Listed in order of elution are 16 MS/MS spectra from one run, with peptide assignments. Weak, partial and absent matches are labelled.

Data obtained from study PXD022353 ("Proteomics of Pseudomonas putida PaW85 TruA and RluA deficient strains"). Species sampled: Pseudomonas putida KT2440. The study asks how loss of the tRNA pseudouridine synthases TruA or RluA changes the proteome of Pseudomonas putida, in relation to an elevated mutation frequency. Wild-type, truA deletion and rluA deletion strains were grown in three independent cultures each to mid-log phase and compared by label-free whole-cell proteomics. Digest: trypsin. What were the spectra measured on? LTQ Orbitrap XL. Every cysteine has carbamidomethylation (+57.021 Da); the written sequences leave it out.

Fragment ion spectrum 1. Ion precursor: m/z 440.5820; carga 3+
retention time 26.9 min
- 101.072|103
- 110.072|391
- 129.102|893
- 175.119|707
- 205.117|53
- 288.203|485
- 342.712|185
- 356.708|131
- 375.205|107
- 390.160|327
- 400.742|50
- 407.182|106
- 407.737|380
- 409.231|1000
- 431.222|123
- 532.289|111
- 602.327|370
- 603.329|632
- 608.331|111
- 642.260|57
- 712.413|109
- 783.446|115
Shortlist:
- KRLGDAAAQPHR, strong, 90%
Explained peaks: 175.12 = y1 | 409.23 = y3 | 205.12 = y3²⁺ | 608.33 = y5 | 712.41 = b7 | 356.71 = b7²⁺ | 783.45 = b8 | 101.07 = imm Q | 110.07 = imm H

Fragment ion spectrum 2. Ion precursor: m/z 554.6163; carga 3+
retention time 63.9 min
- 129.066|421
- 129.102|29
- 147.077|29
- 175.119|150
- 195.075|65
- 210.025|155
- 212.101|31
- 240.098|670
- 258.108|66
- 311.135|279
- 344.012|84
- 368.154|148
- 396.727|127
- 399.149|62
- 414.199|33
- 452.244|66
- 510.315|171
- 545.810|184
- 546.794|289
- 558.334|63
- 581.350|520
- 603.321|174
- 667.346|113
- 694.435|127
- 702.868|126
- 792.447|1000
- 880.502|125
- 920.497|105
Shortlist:
- EQAGADGLQPHQALAR, very strong, 99%
Explained peaks: 175.12 = y1 | 558.33 = y5 | 792.45 = y7 | 396.73 = y7²⁺ | 920.50 = y8 | 545.81 = y10²⁺ | 603.32 = y11²⁺ | 667.35 = y13²⁺ | 702.87 = y14²⁺ | 258.11 = b2 | 452.24 = y8-NH3²⁺ | 240.10 = b2-H2O | 311.14 = b3-H2O | 368.15 = b4-H2O | 129.07 = int. AG | 414.20 = int. DGLQ

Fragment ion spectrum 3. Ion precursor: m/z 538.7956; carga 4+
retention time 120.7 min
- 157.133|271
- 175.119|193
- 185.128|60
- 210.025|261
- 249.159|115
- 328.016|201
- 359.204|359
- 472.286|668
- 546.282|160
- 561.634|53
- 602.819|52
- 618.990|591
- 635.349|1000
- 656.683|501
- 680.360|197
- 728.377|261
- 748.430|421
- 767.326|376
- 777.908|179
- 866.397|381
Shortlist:
- LAIGDKVNHLGENRFELAR, very strong, 99%
Explained peaks: 175.12 = y1 | 635.35 = y5 | 546.28 = y9²⁺ | 602.82 = y10²⁺ | 728.38 = y12²⁺ | 777.91 = y13²⁺ | 561.63 = y14³⁺ | 618.99 = y16³⁺ | 656.68 = y17³⁺ | 680.36 = y18³⁺ | 185.13 = b2 | 157.13 = a2
Probable co-eluting peptide: EHGVQSEVLYLSPR, 3+, precursor 538.61. Ions: 359.20 = y3 | 472.29 = y4 | 748.43 = y6 | 767.33 = b7 | 866.40 = b8

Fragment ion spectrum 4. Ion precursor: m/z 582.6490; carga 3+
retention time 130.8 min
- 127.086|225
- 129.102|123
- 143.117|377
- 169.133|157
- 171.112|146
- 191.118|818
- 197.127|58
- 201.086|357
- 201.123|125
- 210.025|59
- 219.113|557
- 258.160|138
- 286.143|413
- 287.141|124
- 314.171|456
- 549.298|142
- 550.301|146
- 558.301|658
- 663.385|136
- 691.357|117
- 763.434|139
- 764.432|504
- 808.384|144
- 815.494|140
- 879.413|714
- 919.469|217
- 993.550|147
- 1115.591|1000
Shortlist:
- FAAEIVPVEVTEGKEK, strong, 90%
Explained peaks: 691.36 = y6 | 919.47 = y8 | 1115.59 = y10 | 558.30 = y10²⁺ | 219.11 = b2 | 129.10 = y1-H2O | 549.30 = y10-H2O²⁺ | 191.12 = a2 | 169.13 = int. VP-CO | 197.13 = int. VP | 201.09 = int. AE | 201.12 = int. VT | 314.17 = int. AEI

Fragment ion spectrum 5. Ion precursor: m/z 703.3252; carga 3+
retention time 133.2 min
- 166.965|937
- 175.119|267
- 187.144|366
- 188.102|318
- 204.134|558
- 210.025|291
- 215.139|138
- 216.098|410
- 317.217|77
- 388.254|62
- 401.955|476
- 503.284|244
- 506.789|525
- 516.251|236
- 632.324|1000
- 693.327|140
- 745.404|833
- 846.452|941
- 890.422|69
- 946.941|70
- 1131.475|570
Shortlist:
- NTLEKDEEGDMTIEDAIGK, very strong, 99%
Explained peaks: 204.13 = y2 | 317.22 = y3 | 388.25 = y4 | 503.28 = y5 | 632.32 = y6 | 745.40 = y7 | 846.45 = y8 | 946.94 = y17²⁺ | 216.10 = b2 | 1131.48 = b10 | 188.10 = a2 | 187.14 = int. TL-CO | 215.14 = int. TL

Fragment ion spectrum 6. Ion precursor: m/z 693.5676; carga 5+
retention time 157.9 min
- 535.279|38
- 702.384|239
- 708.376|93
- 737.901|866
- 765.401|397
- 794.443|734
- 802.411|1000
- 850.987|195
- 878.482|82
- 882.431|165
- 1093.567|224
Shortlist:
- ALKPGARPLDETPGAILCPADGAVSQLGPIEHGR, strong, 90%
Explained peaks: 708.38 = y6 | 765.40 = y7 | 878.48 = y8 | 1093.57 = y10 | 802.41 = y16²⁺ | 535.28 = y16³⁺ | 882.43 = y17²⁺ | 702.38 = b14²⁺ | 737.90 = b15²⁺ | 794.44 = b16²⁺ | 850.99 = b17²⁺

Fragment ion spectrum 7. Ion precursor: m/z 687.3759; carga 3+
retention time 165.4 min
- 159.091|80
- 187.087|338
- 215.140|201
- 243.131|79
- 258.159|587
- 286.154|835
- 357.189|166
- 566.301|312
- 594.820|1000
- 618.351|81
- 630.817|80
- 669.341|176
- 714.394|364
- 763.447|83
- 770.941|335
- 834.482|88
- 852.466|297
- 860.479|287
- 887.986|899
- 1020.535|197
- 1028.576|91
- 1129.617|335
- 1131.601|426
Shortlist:
- VWAYLGQLTSQGGPVKEVK, strong, 90%
Explained peaks: 1028.58 = y10 | 1129.62 = y11 | 714.39 = y14²⁺ | 770.94 = y15²⁺ | 852.47 = y16²⁺ | 887.99 = y17²⁺ | 286.15 = b2 | 357.19 = b3 | 258.16 = a2 | 215.14 = int. LT | 159.09 = imm W

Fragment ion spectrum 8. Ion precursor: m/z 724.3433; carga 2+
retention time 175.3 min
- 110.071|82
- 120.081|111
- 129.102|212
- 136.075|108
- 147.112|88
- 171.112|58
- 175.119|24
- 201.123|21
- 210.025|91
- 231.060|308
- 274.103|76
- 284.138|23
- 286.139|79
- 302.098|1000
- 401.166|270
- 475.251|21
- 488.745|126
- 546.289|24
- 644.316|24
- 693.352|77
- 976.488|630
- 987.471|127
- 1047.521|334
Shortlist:
- DDAVAPWFAAAGEK, very strong, 99%
Explained peaks: 147.11 = y1 | 475.25 = y5 | 546.29 = y6 | 693.35 = y7 | 976.49 = y9 | 488.75 = y9²⁺ | 1047.52 = y10 | 231.06 = b2 | 302.10 = b3 | 401.17 = b4 | 129.10 = y1-H2O | 274.10 = a3 | 171.11 = int. AV | 284.14 = int. PW | 286.14 = int. DAV | 644.32 = int. PWFAAA | 120.08 = imm F

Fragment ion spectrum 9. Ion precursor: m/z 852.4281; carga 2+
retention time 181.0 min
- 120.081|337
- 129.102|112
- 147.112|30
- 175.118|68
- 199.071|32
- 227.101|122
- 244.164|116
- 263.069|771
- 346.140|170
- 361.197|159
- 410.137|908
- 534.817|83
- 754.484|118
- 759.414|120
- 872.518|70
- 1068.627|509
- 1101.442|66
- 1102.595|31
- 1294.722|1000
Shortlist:
- M(+15.99)DFPEPVISLSVEPK, very strong, 99%
Explained peaks: 147.11 = y1 | 244.16 = y2 | 1068.63 = y10 | 534.82 = y10²⁺ | 1294.72 = y12 | 263.07 = b2 | 410.14 = b3 | 129.10 = y1-H2O | 199.07 = b2-CH4SO | 346.14 = b3-CH4SO | 227.10 = int. PE | 120.08 = imm F

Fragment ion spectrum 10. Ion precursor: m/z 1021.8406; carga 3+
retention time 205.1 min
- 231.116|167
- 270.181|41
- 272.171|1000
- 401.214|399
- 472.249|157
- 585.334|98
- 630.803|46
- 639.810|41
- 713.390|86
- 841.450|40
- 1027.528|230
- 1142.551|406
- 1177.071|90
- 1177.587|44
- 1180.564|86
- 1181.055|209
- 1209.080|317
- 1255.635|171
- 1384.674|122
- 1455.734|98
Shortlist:
- QLQAQHTEASTTLQAAELDWQQLAEPR, strong, 90%
Explained peaks: 272.17 = y2 | 401.21 = y3 | 472.25 = y4 | 585.33 = y5 | 713.39 = y6 | 841.45 = y7 | 1027.53 = y8 | 1142.55 = y9 | 1255.64 = y10 | 1384.67 = y11 | 639.81 = b12-H2O²⁺

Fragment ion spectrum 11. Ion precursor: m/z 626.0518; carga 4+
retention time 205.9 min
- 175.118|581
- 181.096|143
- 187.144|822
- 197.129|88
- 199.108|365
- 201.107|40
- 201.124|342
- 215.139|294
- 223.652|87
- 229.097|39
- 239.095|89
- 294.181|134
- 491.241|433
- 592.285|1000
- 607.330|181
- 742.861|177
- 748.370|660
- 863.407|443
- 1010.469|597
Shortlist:
- TLEETGGTYVEPTIFDGVTNAMR, strong, 90%
Explained peaks: 175.12 = y1 | 491.24 = y4 | 592.29 = y5 | 748.37 = y7 | 863.41 = y8 | 1010.47 = y9 | 215.14 = b2 | 197.13 = b2-H2O | 187.14 = a2 | 181.10 = int. PT-H2O | 199.11 = int. PT | 201.12 = int. VT

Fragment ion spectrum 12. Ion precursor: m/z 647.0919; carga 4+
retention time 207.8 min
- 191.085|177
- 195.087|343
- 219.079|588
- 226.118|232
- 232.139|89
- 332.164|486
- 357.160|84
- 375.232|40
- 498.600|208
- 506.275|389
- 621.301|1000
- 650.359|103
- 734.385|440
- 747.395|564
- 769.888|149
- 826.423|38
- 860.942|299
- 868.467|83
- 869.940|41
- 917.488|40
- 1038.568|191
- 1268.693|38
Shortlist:
- GHPSLSAQADGLHPAVLSLIDMTVR, strong, 90%
Explained peaks: 375.23 = y3 | 506.28 = y4 | 621.30 = y5 | 734.39 = y6 | 195.09 = b2 | 769.89 = b16²⁺ | 826.42 = b17²⁺ | 869.94 = b18²⁺ | 860.94 = b18-H2O²⁺ | 332.16 = int. MTV

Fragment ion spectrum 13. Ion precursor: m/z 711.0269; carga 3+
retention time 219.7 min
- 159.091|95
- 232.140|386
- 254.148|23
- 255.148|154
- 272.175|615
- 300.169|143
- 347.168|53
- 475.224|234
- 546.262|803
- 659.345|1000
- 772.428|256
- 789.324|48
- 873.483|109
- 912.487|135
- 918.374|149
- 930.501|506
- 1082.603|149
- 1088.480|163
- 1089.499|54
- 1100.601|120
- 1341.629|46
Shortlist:
- WISDSEAELGLGTILAQDGR, very strong, 99%
Explained peaks: 232.14 = y2 | 347.17 = y3 | 475.22 = y4 | 546.26 = y5 | 659.35 = y6 | 772.43 = y7 | 873.48 = y8 | 930.50 = y9 | 1100.60 = y11 | 300.17 = b2 | 918.37 = b8 | 1088.48 = b10 | 912.49 = y9-H2O | 1082.60 = y11-H2O | 1341.63 = b13-H2O | 272.18 = a2 | 159.09 = imm W

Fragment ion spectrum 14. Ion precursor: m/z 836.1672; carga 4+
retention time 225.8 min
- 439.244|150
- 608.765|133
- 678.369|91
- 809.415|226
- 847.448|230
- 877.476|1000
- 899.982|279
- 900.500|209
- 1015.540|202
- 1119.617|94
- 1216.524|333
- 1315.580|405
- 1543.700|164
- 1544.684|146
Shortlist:
- AWGEVRDEGTDVPMPPVGVMVEIPAAVYQTK, weak, 60%
- none of these, weak, 40%
Explained peaks: 877.48 = y8 | 439.24 = y8²⁺ | 1119.62 = y10 | 899.98 = y17²⁺ | 1216.52 = b11 | 608.77 = b11²⁺ | 1315.58 = b12 | 1543.70 = b14

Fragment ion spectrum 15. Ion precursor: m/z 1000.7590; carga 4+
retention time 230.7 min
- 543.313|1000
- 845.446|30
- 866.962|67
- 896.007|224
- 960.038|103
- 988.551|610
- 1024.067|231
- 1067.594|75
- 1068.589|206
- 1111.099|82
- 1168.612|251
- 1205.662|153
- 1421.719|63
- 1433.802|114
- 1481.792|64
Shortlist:
- AVSIDYTLTNDAGETIDSSAGGAPLVYLHGAGNIIPGLEK, strong, 90%
Explained peaks: 543.31 = y5 | 1068.59 = y11 | 1205.66 = y12 | 1481.79 = y14 | 896.01 = y17²⁺ | 960.04 = y19²⁺ | 988.55 = y20²⁺ | 1024.07 = y21²⁺ | 1067.59 = y22²⁺ | 1111.10 = y23²⁺ | 1168.61 = y24²⁺ | 845.45 = b8-H2O

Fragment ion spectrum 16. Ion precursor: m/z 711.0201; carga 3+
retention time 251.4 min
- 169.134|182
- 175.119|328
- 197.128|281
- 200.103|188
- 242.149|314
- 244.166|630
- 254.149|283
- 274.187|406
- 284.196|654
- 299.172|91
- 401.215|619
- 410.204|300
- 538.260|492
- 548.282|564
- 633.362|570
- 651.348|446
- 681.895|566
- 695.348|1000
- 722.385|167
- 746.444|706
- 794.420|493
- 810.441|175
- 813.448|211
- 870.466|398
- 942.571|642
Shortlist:
- (-17.03)-QGLQQLAEEGATQVFFPER, very strong, 99%
Explained peaks: 175.12 = y1 | 401.22 = y3 | 548.28 = y4 | 695.35 = y5 | 794.42 = y6 | 410.20 = b4 | 538.26 = b5 | 651.35 = b6 | 722.39 = b7 | 254.15 = a3 | 242.15 = int. LQ | 299.17 = int. GLQ